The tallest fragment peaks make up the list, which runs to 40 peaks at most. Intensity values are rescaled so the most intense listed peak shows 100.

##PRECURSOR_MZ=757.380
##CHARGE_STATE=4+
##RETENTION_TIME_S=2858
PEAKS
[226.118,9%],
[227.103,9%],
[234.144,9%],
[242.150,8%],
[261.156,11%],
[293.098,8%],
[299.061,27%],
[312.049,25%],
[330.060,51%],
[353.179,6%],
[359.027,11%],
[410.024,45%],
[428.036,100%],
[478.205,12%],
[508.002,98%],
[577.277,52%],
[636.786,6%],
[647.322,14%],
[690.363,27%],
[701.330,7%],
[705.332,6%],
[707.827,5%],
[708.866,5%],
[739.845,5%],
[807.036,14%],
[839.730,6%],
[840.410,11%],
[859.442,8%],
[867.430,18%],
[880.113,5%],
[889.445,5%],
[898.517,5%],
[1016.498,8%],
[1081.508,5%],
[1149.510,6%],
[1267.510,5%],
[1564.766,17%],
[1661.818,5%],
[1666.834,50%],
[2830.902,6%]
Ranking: {"HGGPEVLQAVEFTPRDPAEHEIQVENK": 0.90}
Modifications: none; Explained intensity: 23%; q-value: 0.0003; Measured neutral mass: 3025.491 Da
Interpreted peaks: 261.156 y2, 478.205 b5, 577.277 b6, 647.322 y11²⁺, 690.363 b7, 859.442 y7, 867.430 b16²⁺, 889.445 b9, 1564.766 y13, 1661.818 y14

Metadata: The enzyme used for digestion was trypsin.